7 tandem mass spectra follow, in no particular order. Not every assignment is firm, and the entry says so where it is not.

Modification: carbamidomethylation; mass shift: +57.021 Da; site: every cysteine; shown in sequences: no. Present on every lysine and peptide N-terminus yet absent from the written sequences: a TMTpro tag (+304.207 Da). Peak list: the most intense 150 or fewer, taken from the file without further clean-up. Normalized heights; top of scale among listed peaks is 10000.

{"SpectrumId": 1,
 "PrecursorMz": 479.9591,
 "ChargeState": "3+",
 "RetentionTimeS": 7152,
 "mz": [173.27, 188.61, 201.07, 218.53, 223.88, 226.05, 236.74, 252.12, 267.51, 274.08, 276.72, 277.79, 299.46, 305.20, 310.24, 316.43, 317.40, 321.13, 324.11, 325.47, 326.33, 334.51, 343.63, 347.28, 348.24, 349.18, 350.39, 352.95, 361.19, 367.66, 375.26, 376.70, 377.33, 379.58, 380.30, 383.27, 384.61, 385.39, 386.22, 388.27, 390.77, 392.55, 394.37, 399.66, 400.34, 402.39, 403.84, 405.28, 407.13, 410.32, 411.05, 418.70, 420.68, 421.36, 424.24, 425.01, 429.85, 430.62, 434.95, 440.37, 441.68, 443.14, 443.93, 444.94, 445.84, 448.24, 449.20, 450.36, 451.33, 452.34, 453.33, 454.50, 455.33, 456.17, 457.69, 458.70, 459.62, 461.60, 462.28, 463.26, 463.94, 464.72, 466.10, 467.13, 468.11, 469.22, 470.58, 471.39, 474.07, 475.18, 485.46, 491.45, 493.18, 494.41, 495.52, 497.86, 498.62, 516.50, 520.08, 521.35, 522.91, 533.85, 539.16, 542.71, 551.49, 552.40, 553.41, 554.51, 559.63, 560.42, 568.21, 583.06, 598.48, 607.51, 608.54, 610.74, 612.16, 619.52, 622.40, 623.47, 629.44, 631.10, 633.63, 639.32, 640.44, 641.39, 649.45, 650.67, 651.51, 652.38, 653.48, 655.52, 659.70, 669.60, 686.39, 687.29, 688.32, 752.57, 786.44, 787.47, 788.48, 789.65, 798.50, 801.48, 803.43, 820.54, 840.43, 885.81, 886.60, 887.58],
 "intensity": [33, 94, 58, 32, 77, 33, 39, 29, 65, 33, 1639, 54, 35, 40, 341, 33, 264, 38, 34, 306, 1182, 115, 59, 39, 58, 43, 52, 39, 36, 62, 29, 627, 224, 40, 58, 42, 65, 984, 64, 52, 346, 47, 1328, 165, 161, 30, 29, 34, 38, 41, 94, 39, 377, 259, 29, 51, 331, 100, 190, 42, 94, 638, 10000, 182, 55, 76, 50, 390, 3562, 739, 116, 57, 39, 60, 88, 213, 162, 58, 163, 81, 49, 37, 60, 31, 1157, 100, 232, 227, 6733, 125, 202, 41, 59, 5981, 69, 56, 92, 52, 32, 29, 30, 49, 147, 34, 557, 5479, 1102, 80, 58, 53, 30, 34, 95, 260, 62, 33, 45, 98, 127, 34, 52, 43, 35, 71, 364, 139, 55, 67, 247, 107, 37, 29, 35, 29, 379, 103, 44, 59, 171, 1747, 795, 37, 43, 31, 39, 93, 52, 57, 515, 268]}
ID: PHFTVTK
Confidence in the match: likely, 75%
Runners-up: something unlisted, long shot, 25%
Marked peaks: 276.72 -> y2²⁺, 326.33 -> y3²⁺, 376.70 -> y4²⁺, 385.39 -> b4-H2O²⁺, 394.37 -> b4²⁺, 443.93 -> b5²⁺, 450.36 -> y5²⁺, 451.33 -> y1, 452.34 -> y1 M+1, 474.07 -> parent-H2O³⁺, 494.41 -> b6²⁺, 552.40 -> y2, 553.41 -> y2 M+1, 651.51 -> y3, 652.38 -> y3 M+1, 686.39 -> b3, 687.29 -> b3 M+1, 787.47 -> b4, 788.48 -> b4 M+1, 886.60 -> b5, 887.58 -> b5 M+1

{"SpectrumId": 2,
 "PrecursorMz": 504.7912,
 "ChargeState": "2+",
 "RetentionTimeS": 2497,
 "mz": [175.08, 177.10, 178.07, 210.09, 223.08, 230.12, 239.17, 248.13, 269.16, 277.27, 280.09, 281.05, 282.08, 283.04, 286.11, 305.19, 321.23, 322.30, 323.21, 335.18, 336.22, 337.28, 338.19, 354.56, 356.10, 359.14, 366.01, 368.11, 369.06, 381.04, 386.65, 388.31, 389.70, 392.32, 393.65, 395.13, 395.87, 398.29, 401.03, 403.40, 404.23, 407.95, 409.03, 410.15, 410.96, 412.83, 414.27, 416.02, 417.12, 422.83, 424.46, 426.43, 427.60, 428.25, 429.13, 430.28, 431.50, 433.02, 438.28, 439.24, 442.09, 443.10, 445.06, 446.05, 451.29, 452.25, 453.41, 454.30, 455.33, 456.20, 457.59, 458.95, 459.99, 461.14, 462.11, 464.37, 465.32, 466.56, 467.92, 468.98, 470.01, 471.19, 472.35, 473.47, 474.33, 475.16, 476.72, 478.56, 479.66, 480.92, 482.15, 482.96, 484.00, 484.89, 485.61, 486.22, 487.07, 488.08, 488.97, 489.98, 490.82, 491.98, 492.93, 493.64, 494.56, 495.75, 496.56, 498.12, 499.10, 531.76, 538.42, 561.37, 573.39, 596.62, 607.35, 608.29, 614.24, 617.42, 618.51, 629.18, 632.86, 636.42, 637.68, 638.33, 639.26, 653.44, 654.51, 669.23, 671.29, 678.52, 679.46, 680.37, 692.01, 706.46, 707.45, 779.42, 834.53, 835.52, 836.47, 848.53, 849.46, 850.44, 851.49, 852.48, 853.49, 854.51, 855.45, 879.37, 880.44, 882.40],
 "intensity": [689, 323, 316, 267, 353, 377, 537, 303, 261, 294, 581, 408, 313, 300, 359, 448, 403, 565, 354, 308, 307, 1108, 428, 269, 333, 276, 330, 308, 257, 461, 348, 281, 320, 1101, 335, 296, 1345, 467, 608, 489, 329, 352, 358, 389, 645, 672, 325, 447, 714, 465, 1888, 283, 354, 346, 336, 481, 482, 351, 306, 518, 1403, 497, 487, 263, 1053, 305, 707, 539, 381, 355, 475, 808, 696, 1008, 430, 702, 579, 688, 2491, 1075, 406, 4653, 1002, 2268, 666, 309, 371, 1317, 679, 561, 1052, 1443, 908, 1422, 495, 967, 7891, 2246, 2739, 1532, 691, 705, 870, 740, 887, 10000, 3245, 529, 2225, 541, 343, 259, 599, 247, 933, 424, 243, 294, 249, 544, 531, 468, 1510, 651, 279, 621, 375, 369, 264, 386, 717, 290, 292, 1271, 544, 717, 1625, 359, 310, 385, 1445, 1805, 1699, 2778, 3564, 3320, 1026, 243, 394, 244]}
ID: unidentified

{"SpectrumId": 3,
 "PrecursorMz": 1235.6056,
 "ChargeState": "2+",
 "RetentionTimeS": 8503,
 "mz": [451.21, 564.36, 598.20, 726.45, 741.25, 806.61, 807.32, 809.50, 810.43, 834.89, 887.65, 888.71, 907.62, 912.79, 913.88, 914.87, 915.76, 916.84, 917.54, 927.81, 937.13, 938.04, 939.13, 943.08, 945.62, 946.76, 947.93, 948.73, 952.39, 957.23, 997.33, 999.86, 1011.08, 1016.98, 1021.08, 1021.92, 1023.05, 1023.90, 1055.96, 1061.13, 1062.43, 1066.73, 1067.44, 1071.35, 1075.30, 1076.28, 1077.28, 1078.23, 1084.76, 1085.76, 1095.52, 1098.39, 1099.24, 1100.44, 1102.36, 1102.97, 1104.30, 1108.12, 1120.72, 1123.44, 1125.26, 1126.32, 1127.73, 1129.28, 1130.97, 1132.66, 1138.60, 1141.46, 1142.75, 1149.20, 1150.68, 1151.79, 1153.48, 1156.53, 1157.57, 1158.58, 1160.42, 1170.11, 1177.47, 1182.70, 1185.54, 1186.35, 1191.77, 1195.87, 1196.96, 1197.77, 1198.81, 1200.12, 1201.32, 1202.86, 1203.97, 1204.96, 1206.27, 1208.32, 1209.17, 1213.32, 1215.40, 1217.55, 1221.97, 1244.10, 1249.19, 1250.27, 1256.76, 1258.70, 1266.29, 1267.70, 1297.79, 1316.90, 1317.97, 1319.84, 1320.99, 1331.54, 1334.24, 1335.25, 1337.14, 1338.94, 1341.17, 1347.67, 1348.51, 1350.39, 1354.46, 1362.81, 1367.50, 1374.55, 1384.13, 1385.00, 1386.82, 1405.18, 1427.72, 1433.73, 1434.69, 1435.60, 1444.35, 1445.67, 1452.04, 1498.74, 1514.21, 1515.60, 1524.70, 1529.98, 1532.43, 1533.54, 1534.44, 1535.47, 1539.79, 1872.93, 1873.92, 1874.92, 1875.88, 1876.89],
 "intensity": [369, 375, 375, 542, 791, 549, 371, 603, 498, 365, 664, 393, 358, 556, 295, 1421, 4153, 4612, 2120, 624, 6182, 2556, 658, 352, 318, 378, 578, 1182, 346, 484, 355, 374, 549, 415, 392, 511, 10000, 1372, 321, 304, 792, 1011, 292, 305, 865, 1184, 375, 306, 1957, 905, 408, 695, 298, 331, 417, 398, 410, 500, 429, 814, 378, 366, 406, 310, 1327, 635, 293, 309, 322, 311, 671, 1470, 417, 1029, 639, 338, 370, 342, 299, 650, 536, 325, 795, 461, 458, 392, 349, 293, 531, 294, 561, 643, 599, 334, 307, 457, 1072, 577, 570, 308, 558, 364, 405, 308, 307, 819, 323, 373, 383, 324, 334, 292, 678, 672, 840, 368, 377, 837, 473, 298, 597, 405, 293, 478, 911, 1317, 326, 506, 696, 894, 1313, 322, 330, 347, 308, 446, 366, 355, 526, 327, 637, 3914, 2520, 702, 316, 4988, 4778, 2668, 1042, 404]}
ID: unknown

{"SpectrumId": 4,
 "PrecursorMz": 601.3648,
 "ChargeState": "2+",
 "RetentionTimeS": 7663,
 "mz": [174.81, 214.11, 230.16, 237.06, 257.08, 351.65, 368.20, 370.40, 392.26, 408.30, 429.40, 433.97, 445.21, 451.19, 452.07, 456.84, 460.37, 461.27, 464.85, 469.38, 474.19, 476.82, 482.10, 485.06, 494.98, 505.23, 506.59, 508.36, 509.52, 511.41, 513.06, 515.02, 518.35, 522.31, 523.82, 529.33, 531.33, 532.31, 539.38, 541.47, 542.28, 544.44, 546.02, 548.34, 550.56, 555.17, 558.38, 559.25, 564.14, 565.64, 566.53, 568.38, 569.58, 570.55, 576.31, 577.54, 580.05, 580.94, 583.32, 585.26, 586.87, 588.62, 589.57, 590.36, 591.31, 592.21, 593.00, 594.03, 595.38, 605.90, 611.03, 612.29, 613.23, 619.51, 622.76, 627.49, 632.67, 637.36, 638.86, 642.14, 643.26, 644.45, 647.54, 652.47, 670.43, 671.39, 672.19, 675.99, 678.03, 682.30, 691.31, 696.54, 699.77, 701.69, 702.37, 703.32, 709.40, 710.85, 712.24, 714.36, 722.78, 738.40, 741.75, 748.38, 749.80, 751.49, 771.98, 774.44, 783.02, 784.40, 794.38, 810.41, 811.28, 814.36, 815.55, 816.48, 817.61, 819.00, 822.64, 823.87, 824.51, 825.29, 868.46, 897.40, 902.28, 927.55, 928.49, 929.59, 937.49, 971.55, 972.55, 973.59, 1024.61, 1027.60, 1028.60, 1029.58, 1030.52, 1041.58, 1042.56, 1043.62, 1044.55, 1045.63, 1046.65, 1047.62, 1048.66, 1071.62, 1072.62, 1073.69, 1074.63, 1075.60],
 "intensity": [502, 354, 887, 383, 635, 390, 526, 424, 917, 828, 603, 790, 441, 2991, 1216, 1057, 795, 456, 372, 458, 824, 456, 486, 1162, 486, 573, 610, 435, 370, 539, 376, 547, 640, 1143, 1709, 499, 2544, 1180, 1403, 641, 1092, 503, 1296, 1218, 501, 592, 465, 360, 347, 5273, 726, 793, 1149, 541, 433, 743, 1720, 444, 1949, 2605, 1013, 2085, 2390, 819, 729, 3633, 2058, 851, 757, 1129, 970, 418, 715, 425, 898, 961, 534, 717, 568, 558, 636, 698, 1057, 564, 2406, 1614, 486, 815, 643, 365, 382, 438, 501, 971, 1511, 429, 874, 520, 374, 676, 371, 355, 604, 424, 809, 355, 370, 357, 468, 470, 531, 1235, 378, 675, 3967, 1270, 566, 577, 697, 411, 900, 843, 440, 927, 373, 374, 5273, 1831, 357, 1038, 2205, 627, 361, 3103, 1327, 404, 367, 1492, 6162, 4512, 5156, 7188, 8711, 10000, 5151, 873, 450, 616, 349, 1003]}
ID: SYFLIVR
Confidence in the match: likely, 75%
Runners-up: something unlisted, long shot, 25%
Marked peaks: 392.26 -> b1, 592.21 -> parent-H2O²⁺, 647.54 -> y5, 702.37 -> b3, 703.32 -> b3 M+1, 810.41 -> y6, 811.28 -> y6 M+1, 815.55 -> b4, 816.48 -> b4 M+1, 928.49 -> b5, 929.59 -> b5 M+1, 1027.60 -> b6, 1028.60 -> b6 M+1

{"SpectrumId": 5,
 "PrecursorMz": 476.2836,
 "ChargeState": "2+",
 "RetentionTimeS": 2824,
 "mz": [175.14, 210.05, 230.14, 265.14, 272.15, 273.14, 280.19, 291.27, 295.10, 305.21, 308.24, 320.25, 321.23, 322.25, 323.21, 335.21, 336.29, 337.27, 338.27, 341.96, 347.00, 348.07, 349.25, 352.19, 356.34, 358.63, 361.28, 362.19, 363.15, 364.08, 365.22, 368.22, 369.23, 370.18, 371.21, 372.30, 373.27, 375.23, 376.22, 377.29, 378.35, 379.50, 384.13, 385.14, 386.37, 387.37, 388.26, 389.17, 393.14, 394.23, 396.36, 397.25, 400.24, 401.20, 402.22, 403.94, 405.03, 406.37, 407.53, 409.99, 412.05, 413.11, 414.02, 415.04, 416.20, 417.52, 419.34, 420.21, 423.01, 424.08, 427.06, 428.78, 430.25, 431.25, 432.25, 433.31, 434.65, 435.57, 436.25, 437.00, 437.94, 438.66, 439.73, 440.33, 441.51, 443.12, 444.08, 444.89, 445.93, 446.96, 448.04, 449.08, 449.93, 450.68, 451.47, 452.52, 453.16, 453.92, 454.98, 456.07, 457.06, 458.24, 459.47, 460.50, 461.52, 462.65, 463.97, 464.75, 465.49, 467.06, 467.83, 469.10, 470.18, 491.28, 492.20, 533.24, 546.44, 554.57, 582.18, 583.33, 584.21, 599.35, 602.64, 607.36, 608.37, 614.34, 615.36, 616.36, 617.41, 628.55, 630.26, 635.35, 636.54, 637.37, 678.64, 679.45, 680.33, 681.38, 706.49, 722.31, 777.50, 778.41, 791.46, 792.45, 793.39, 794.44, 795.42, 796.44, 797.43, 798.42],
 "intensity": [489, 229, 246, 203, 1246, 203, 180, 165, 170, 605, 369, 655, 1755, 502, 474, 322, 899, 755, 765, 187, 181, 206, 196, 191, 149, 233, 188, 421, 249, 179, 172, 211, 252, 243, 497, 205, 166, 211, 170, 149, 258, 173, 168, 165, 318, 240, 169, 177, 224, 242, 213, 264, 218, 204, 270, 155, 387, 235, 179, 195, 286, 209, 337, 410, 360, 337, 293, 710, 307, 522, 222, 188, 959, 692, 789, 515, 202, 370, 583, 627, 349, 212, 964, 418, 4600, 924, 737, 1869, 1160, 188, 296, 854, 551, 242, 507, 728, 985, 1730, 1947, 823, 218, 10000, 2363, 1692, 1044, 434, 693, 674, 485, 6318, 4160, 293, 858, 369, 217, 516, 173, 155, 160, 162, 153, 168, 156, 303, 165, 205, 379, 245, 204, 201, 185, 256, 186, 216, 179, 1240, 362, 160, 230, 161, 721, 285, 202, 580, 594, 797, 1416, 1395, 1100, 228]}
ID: unassigned

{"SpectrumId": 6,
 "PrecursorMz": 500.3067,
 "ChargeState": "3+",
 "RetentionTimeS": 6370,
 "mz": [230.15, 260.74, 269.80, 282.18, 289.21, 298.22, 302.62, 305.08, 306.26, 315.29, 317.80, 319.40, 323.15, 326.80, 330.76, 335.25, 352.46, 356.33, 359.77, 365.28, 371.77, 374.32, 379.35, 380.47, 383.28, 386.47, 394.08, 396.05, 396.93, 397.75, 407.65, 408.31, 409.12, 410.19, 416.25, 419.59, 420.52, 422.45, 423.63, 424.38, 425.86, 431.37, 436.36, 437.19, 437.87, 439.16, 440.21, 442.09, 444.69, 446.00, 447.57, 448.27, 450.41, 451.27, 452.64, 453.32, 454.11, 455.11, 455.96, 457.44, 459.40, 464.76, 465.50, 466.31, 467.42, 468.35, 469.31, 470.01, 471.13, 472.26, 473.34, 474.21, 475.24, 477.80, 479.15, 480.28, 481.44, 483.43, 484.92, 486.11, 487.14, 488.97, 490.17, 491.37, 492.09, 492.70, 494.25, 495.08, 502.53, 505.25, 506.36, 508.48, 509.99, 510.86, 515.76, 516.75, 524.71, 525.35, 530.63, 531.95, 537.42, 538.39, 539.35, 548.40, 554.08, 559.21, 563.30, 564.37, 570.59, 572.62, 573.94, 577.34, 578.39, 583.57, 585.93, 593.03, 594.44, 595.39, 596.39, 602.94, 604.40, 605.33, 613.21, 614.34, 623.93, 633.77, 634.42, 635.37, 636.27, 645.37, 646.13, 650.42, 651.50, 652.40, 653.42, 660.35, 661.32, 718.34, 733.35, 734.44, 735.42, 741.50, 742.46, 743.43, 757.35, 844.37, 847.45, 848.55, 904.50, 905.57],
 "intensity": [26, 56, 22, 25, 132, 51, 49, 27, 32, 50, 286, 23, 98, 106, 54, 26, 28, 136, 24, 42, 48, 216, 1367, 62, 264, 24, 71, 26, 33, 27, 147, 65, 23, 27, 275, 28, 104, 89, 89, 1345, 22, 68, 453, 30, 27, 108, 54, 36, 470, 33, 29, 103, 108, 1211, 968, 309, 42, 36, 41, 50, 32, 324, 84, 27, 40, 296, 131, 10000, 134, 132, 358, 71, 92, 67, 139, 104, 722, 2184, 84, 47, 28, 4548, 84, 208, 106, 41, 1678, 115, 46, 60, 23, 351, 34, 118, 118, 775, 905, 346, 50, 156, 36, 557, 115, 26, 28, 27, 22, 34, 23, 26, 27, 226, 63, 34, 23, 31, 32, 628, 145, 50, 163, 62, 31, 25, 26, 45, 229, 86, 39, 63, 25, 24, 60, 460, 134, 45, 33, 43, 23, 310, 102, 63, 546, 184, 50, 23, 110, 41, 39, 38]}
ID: unidentified

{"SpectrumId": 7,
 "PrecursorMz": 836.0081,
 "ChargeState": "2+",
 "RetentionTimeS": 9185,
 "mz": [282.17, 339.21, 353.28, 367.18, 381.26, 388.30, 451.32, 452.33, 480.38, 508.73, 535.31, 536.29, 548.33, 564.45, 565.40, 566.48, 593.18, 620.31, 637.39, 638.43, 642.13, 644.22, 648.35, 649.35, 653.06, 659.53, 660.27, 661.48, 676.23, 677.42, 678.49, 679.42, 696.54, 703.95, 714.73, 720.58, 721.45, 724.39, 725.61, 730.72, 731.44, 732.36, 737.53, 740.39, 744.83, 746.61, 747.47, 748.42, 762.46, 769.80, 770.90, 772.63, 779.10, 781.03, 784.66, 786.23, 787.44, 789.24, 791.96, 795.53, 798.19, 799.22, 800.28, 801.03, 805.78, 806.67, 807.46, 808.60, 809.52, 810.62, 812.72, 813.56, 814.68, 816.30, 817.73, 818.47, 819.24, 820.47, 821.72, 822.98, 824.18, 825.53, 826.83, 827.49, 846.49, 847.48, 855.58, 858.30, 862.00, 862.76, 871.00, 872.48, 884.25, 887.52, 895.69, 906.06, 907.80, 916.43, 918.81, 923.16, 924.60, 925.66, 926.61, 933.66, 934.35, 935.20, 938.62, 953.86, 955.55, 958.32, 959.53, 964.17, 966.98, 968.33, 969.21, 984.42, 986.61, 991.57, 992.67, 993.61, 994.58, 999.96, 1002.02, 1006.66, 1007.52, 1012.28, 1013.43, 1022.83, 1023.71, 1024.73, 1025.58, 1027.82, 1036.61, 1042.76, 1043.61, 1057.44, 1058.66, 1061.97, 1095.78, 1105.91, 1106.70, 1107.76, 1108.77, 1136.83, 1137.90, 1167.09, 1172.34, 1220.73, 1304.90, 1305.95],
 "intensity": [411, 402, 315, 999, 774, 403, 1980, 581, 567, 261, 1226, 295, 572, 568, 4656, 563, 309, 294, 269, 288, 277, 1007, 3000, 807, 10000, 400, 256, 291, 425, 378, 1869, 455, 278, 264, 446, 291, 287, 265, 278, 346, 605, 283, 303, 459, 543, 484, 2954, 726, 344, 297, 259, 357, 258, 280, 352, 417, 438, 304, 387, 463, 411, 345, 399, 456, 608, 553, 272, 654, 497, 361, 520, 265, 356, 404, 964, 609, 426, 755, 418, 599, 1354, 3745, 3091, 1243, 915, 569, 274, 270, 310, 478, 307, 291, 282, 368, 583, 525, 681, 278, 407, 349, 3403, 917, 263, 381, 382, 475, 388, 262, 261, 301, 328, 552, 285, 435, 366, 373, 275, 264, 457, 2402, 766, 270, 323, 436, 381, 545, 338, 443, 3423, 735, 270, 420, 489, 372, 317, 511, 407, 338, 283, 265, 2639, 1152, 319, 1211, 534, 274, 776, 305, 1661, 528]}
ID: unidentified

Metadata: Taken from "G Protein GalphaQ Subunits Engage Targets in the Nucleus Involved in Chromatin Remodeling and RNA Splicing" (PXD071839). The material is from Homo sapiens. Sample conditions: strain: HEK293A; material: cells; extract: streptavidin pulldown of biotinylated proteins; multiplexed conditions: Galphaq(Q209L)-TurboID, Galphaq(wild type)-TurboID, TurboID-CaaX control. The proteins underwent trypsin digestion. Acquisition details: instrument Orbitrap Fusion, fragmentation CID. Fragments were measured at unit resolution, so match them within 0.5 m/z.